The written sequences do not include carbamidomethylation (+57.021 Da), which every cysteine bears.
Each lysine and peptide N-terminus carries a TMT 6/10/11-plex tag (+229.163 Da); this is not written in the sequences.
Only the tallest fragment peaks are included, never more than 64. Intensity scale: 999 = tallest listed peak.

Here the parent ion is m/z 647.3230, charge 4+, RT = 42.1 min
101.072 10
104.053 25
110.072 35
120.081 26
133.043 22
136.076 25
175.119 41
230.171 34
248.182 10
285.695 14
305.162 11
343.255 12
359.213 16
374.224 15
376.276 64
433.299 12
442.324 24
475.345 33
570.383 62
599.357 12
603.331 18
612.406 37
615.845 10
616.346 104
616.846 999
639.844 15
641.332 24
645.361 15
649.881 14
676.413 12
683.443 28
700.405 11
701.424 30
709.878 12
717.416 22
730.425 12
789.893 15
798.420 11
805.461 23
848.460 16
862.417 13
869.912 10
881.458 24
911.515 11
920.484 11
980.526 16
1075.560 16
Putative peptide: LVQM(+15.99)MCCEDTYNLAHVK - likely or LVQMM(+15.99)CCEDTYNLAHVK - unlikely
Positional isomers that this scan does not fully resolve.
Neutral mass: 2585.263 Da
Fragment assignments (top candidate): y1 376.276, y2 475.345, y3 612.406, y4 683.443, y9++ 645.361, y10++ 709.878, y11++ 789.893, y12++ 869.912, b1 343.255, b2 442.324, b3 570.383, b4 717.416, b5 848.460, imm. Q 101.072, imm. M 104.053, imm. H 110.072, imm. C(cam) 133.043, imm. Y 136.076, cleaved tag 230.171

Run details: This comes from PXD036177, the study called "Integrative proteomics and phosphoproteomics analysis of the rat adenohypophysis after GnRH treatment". Sample source (organism): Rattus norvegicus. Sample conditions: material: adenohypophysis; multiplexed conditions: negative control and GnRH (gonadorelin) treated. For digestion, trypsin was used. Fragment spectra were generated by HCD and measured on Q Exactive HF.